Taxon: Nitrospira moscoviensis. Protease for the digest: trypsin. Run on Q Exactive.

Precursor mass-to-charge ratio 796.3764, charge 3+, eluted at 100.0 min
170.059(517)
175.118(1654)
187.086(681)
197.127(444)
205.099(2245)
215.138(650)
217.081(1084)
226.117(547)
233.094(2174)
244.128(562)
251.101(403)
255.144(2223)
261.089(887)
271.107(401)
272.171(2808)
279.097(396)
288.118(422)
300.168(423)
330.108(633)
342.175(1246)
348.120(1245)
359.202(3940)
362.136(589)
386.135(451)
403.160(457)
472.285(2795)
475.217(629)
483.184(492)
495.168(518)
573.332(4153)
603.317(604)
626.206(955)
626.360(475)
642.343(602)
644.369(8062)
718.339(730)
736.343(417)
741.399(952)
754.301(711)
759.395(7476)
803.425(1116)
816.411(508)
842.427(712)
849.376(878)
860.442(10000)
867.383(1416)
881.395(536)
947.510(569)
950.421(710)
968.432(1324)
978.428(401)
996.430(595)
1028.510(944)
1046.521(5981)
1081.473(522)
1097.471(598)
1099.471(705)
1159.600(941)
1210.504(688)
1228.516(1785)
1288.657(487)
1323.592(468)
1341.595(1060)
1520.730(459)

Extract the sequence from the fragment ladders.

Precursor: m/z 796.3764; charge: 3+; neutral mass: 2386.107 Da.

The y ions, taken from the C-terminus, build up from water plus a proton (19.018):
y1 175.118: +156.100 = R
y2 272.171: +97.053 = P
y3 359.202: +87.031 = S
y4 472.285: +113.083 = L/I
y5 573.332: +101.047 = T
y6 644.369: +71.037 = A
y7 759.395: +115.026 = D
y8 860.442: +101.047 = T
y9 1046.521: +186.079 = W
y10 1159.600: +113.079 = L/I
y11 1288.657: +129.057 = E
y13 1520.730: +232.073 = a mass that would fit M + T
Going from the last y ion to the whole peptide (MH+): 866.38 = a stretch that the mass alone does not identify

b series, N-terminal residue first, counted from a proton (1.007):
b2 233.094: +232.087 = a mass that would fit M + T
b3 348.120: +115.026 = D
b5 626.206: +278.086 = a mass that would fit D + Y, or M + M(+15.99)
b6 754.301: +128.095 = K
b7 867.383: +113.082 = L/I
b8 968.432: +101.049 = T
b9 1099.471: +131.039 = M
b10 1228.516: +129.045 = E
b11 1341.595: +113.079 = L/I

These steps get as far as <232.087>D<278.086>KLTMELWTDATLSPR, leaving the gaps open. L stands for leucine or isoleucine, which have the same mass.

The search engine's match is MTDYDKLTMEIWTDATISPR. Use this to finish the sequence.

Gap 232.087 -> MT (232.088)
Gap 278.086 -> YD (278.090)
The peptide's calculated mass is 2386.118 Da.

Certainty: almost certain, 99%
Fragment annotation: 175.118 = y1, 197.127 = internal LT-H2O, 205.099 = a2, 215.138 = internal LT, 217.081 = internal TD, 233.094 = b2, 244.128 = internal DK, 251.101 = internal DY-CO, 255.144 = y2-NH3, 261.089 = internal ME, 272.171 = y2, 279.097 = internal DY, 288.118 = internal TDA, 300.168 = internal IW, 330.108 = b3-H2O, 342.175 = y3-NH3, 348.120 = b3, 359.202 = y3, 362.136 = internal TME, 403.160 = internal WTD, 472.285 = y4, 475.217 = internal LTME, 495.168 = internal TDYD, 573.332 = y5, 626.206 = b5, 626.360 = y6-H2O, 644.369 = y6, 754.301 = b6, 759.395 = y7, 842.427 = y8-H2O, 849.376 = b7-H2O, 860.442 = y8, 867.383 = b7, 950.421 = b8-H2O, 968.432 = b8, 1028.510 = y9-H2O, 1046.521 = y9, 1081.473 = b9-H2O, 1099.471 = b9, 1159.600 = y10, 1210.504 = b10-H2O, 1228.516 = b10, 1288.657 = y11, 1323.592 = b11-H2O, 1341.595 = b11, 1520.730 = y13